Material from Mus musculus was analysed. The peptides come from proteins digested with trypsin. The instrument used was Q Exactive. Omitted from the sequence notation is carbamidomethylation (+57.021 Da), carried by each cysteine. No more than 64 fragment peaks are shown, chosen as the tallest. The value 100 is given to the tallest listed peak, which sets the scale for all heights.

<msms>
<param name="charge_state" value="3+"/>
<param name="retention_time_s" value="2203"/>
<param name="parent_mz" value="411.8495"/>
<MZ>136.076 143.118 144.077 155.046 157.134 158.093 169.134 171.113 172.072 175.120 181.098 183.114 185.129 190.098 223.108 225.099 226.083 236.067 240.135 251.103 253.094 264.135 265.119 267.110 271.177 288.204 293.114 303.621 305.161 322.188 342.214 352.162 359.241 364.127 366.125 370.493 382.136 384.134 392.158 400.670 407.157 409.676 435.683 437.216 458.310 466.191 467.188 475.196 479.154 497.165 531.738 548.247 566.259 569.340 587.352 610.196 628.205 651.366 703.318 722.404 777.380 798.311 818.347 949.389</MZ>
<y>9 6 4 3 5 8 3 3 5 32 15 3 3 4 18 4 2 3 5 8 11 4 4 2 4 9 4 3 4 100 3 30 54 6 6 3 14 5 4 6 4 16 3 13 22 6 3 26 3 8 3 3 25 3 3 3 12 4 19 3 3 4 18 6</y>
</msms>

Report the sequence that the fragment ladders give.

Given a precursor m/z of 411.8495 and a charge of 3+, the neutral mass equals 1232.527 Da.

For the y series, read from the C-terminus and start from water plus a proton (19.018):
y1 175.120: +156.102 = R
y2 322.188: +147.068 = F
y3 437.216: +115.028 = D
y4 566.259: +129.043 = E
y5 703.318: +137.059 = H
y6 818.347: +115.029 = D
y7 949.389: +131.042 = M
Final y -> MH+: 284.14 = a gap that could be F + H, or Q + R

These singly charged ions give only part of the sequence: [284.14 Da]MDHEDFR.

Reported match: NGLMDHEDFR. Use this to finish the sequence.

NGL weighs 284.148, for the gap of 284.14.
Total: 1232.524 Da calculated, 1232.527 Da from the precursor.

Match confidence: 99%
Ion assignments:
| m/z | ion |
|---|---|
| 175.120 | y1 |
| 322.188 | y2 |
| 437.216 | y3 |
| 566.259 | y4 |
| 703.318 | y5 |
| 352.162 | y5 2+ |
| 818.347 | y6 |
| 409.676 | y6 2+ |
| 949.389 | y7 |
| 475.196 | y7 2+ |
| 531.738 | y8 2+ |
| 172.072 | b2 |
| 158.093 | y1-NH3 |
| 305.161 | y2-NH3 |
| 548.247 | y4-H2O |
| 400.670 | y6-H2O 2+ |
| 466.191 | y7-H2O 2+ |
| 155.046 | b2-NH3 |
| 144.077 | a2 |
| 143.118 | int GL-CO |
| 171.113 | int GL |
| 225.099 | int DH-CO |
| 253.094 | int DH |
| 267.110 | int HE |
| 364.127 | int DHE-H2O |
| 382.136 | int DHE |
| 384.134 | int MDH |
| 497.165 | int DHED |